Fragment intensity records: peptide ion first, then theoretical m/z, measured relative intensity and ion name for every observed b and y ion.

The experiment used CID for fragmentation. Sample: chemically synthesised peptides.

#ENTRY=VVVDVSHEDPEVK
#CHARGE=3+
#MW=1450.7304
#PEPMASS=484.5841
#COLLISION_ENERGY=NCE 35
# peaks
Mz=147.113 ab=1 id=y1
Mz=188.116 ab=1 id=y3++
Mz=199.144 ab=6 id=b2
Mz=236.642 ab=1 id=y4++
Mz=246.181 ab=1 id=y2
Mz=294.155 ab=1 id=y5++
Mz=298.213 ab=1 id=b3
Mz=358.677 ab=1 id=y6++
Mz=368.703 ab=1 id=b7++
Mz=375.224 ab=1 id=y3
Mz=413.239 ab=1 id=b4
Mz=427.206 ab=1 id=y7++
Mz=433.224 ab=1 id=b8++
Mz=470.722 ab=1 id=y8++
Mz=472.277 ab=2 id=y4
Mz=490.738 ab=1 id=b9++
Mz=512.308 ab=1 id=b5
Mz=520.256 ab=2 id=y9++
Mz=539.264 ab=1 id=b10++
Mz=577.770 ab=4 id=y10++
Mz=587.304 ab=1 id=y5
Mz=599.340 ab=1 id=b6
Mz=603.786 ab=1 id=b11++
Mz=627.304 ab=100 id=y11++
Mz=653.320 ab=1 id=b12++
Mz=676.838 ab=4 id=y12++
Mz=716.346 ab=1 id=y6
Mz=736.399 ab=1 id=b7
Mz=853.405 ab=1 id=y7
Mz=865.441 ab=1 id=b8
Mz=940.437 ab=1 id=y8
Mz=980.468 ab=1 id=b9
Mz=1039.505 ab=1 id=y9
Mz=1077.521 ab=1 id=b10
Mz=1154.532 ab=1 id=y10
Mz=1206.564 ab=1 id=b11

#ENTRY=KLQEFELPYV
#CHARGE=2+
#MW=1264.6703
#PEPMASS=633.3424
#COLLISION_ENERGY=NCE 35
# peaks
Mz=242.186 ab=1 id=b2
Mz=281.150 ab=5 id=y2
Mz=370.245 ab=3 id=b3
Mz=378.202 ab=72 id=y3
Mz=388.203 ab=1 id=b6++
Mz=444.745 ab=1 id=b7++
Mz=491.286 ab=20 id=y4
Mz=493.271 ab=19 id=b8++
Mz=499.287 ab=4 id=b4
Mz=574.803 ab=24 id=b9++
Mz=620.329 ab=4 id=y5
Mz=646.356 ab=7 id=b5
Mz=767.397 ab=3 id=y6
Mz=775.398 ab=20 id=b6
Mz=888.483 ab=100 id=b7
Mz=896.440 ab=2 id=y7
Mz=985.535 ab=2 id=b8
Mz=1024.499 ab=1 id=y8
Mz=1137.583 ab=1 id=y9
Mz=1148.599 ab=5 id=b9

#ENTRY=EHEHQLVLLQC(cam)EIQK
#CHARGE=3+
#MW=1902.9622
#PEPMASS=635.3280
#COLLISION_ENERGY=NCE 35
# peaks
Mz=259.153 ab=1 id=y4++
Mz=267.109 ab=2 id=b2
Mz=275.171 ab=6 id=y2
Mz=331.138 ab=4 id=b5++
Mz=339.168 ab=16 id=y5++
Mz=388.255 ab=22 id=y3
Mz=403.197 ab=7 id=y6++
Mz=437.214 ab=32 id=b7++
Mz=459.739 ab=14 id=y7++
Mz=493.756 ab=71 id=b8++
Mz=516.281 ab=18 id=y8++
Mz=517.298 ab=20 id=y4
Mz=533.210 ab=8 id=b4
Mz=550.298 ab=90 id=b9++
Mz=565.816 ab=10 id=y9++
Mz=614.328 ab=69 id=b10++
Mz=622.358 ab=14 id=y10++
Mz=661.269 ab=6 id=b5
Mz=677.329 ab=49 id=y5
Mz=686.387 ab=4 id=y11++
Mz=694.343 ab=13 id=b11++
Mz=758.864 ab=23 id=b12++
Mz=774.353 ab=8 id=b6
Mz=805.387 ab=69 id=y6
Mz=815.406 ab=30 id=b13++
Mz=819.438 ab=7 id=y13++
Mz=873.421 ab=18 id=b7
Mz=879.436 ab=100 id=b14++
Mz=918.471 ab=31 id=y7
Mz=986.505 ab=18 id=b8
Mz=1031.555 ab=22 id=y8
Mz=1099.589 ab=5 id=b9
Mz=1130.624 ab=8 id=y9
Mz=1227.648 ab=1 id=b10

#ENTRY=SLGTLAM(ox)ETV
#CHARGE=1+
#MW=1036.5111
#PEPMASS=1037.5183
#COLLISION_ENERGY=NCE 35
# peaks
Mz=348.177 ab=10 id=y3
Mz=359.193 ab=1 id=b4
Mz=472.277 ab=7 id=b5
Mz=495.212 ab=26 id=y4
Mz=543.314 ab=9 id=b6
Mz=566.249 ab=31 id=y5
Mz=679.333 ab=15 id=y6
Mz=690.349 ab=22 id=b7
Mz=780.381 ab=12 id=y7
Mz=819.392 ab=100 id=b8
Mz=837.402 ab=74 id=y8
Mz=920.439 ab=82 id=b9
Mz=950.486 ab=2 id=y9

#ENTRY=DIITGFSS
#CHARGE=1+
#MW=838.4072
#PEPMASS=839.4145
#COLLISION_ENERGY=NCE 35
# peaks
Mz=340.150 ab=1 id=y3
Mz=342.202 ab=2 id=b3
Mz=397.172 ab=1 id=y4
Mz=443.250 ab=6 id=b4
Mz=498.219 ab=29 id=y5
Mz=500.271 ab=5 id=b5
Mz=611.304 ab=17 id=y6
Mz=647.340 ab=100 id=b6
Mz=724.388 ab=1 id=y7
Mz=734.372 ab=65 id=b7

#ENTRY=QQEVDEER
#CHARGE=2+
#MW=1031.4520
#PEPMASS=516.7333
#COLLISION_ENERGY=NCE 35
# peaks
Mz=175.119 ab=24 id=y1
Mz=257.124 ab=7 id=b2
Mz=274.619 ab=1 id=y4++
Mz=304.162 ab=17 id=y2
Mz=324.153 ab=3 id=y5++
Mz=386.167 ab=4 id=b3
Mz=388.675 ab=5 id=y6++
Mz=433.204 ab=21 id=y3
Mz=548.231 ab=100 id=y4
Mz=600.262 ab=4 id=b5
Mz=647.299 ab=25 id=y5
Mz=729.305 ab=3 id=b6
Mz=776.342 ab=20 id=y6
Mz=858.348 ab=5 id=b7
Mz=904.401 ab=2 id=y7

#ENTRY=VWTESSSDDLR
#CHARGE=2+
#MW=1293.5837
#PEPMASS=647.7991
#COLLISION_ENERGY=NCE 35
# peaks
Mz=286.155 ab=30 id=b2
Mz=288.203 ab=19 id=y2
Mz=303.148 ab=1 id=y5++
Mz=346.664 ab=1 id=y6++
Mz=387.203 ab=8 id=b3
Mz=390.180 ab=1 id=y7++
Mz=403.230 ab=4 id=y3
Mz=505.225 ab=3 id=y9++
Mz=516.245 ab=6 id=b4
Mz=518.257 ab=6 id=y4
Mz=598.265 ab=12 id=y10++
Mz=603.277 ab=4 id=b5
Mz=605.289 ab=13 id=y5
Mz=690.309 ab=3 id=b6
Mz=692.321 ab=21 id=y6
Mz=777.341 ab=1 id=b7
Mz=779.353 ab=33 id=y7
Mz=892.368 ab=2 id=b8
Mz=908.396 ab=23 id=y8
Mz=1007.395 ab=9 id=b9
Mz=1009.443 ab=100 id=y9
Mz=1120.479 ab=2 id=b10
Mz=1195.523 ab=1 id=y10

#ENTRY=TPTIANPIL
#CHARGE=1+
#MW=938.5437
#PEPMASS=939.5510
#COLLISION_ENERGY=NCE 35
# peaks
Mz=300.155 ab=2 id=b3
Mz=342.239 ab=14 id=y3
Mz=413.239 ab=6 id=b4
Mz=456.282 ab=20 id=y4
Mz=484.277 ab=17 id=b5
Mz=527.319 ab=5 id=y5
Mz=598.320 ab=100 id=b6
Mz=640.403 ab=5 id=y6
Mz=695.372 ab=13 id=b7
Mz=741.451 ab=8 id=y7
Mz=808.456 ab=64 id=b8
Mz=838.503 ab=3 id=y8

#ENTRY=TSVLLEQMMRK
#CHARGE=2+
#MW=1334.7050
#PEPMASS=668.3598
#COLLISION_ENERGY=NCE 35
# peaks
Mz=189.087 ab=1 id=b2
Mz=288.155 ab=21 id=b3
Mz=303.214 ab=12 id=y2
Mz=347.180 ab=2 id=y5++
Mz=401.239 ab=14 id=b4
Mz=411.702 ab=4 id=y6++
Mz=434.254 ab=12 id=y3
Mz=468.244 ab=16 id=y7++
Mz=514.324 ab=11 id=b5
Mz=524.786 ab=51 id=y8++
Mz=565.295 ab=33 id=y4
Mz=574.320 ab=55 id=y9++
Mz=595.307 ab=11 id=b10++
Mz=617.836 ab=23 id=y10++
Mz=643.366 ab=8 id=b6
Mz=693.353 ab=56 id=y5
Mz=771.425 ab=5 id=b7
Mz=822.396 ab=100 id=y6
Mz=902.465 ab=14 id=b8
Mz=935.480 ab=83 id=y7
Mz=1033.506 ab=3 id=b9
Mz=1048.564 ab=43 id=y8
Mz=1147.633 ab=5 id=y9
Mz=1189.607 ab=21 id=b10
Mz=1234.665 ab=1 id=y10

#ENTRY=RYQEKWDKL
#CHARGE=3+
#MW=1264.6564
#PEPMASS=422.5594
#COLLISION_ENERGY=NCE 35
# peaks
Mz=132.102 ab=5 id=y1
Mz=160.589 ab=1 id=b2++
Mz=188.116 ab=1 id=y3++
Mz=224.619 ab=2 id=b3++
Mz=260.197 ab=9 id=y2
Mz=281.155 ab=3 id=y4++
Mz=289.140 ab=1 id=b4++
Mz=320.172 ab=9 id=b2
Mz=345.203 ab=6 id=y5++
Mz=353.188 ab=2 id=b5++
Mz=375.224 ab=6 id=y3
Mz=409.724 ab=3 id=y6++
Mz=446.227 ab=6 id=b6++
Mz=448.230 ab=14 id=b3
Mz=503.741 ab=42 id=b7++
Mz=555.285 ab=1 id=y8++
Mz=561.303 ab=26 id=y4
Mz=567.788 ab=100 id=b8++
Mz=689.398 ab=3 id=y5
Mz=705.368 ab=15 id=b5
Mz=818.441 ab=1 id=y6
Mz=891.447 ab=3 id=b6
Mz=1006.474 ab=6 id=b7
Mz=1109.563 ab=1 id=y8